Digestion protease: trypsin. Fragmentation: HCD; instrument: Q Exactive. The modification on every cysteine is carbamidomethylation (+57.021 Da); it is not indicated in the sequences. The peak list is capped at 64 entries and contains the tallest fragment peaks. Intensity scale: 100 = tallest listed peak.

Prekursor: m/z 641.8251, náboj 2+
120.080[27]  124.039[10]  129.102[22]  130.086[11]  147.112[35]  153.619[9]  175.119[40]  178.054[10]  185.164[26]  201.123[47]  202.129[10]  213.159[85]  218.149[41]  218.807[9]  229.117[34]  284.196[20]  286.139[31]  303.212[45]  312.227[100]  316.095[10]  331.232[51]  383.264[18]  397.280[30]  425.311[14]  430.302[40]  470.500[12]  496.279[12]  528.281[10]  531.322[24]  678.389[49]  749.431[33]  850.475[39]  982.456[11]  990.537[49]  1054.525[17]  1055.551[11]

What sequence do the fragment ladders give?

The precursor sits at m/z 641.8251 with charge 2+, so the neutral mass is 1281.636 Da.

y series | from C-terminus | start H2O + H+ (19.018):
y1 175.119: +156.101 = R
y2 303.212: +128.093 = K
y4 531.322: +228.110 = a gap that fits D + L/I, or E + V, or M + P (order open)
y5 678.389: +147.067 = F
y6 749.431: +71.042 = A
y7 850.475: +101.044 = T
y9 1054.525: +204.050 = a gap that fits G + M(+15.99) (order open)
Intact peptide (MH+) less the final y ion: 228.12 = a gap that fits D + L/I, or E + V (order open)

b ladder, read from the N-terminal end, beginning with a proton (1.007):
b2 229.117: +228.110 = a gap that fits D + L/I, or E + V, or M + P (order open)
b3 286.139: +57.022 = G

From b 286.139, y 850.475 and the neutral mass: 147.04 = M(+15.99)

These singly charged ions give only part of the sequence: <228.110>GM(+15.99)TAF<228.110>KR.

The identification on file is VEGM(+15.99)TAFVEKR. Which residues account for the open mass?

VE weighs 228.111, for the gap of 228.110.
VE weighs 228.111, for the gap of 228.110.
Total: 1281.639 Da calculated, 1281.636 Da from the precursor.

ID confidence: 0.99
Peak assignments: F immonium = 120.080, y1 = 175.119, a2 = 201.123, a2 isotope = 202.129, b2 = 229.117, b3 = 286.139, y2 = 303.212, y4 = 531.322, y5 = 678.389, y6 = 749.431, y7 = 850.475, y9-CH4SO = 990.537, y9 = 1054.525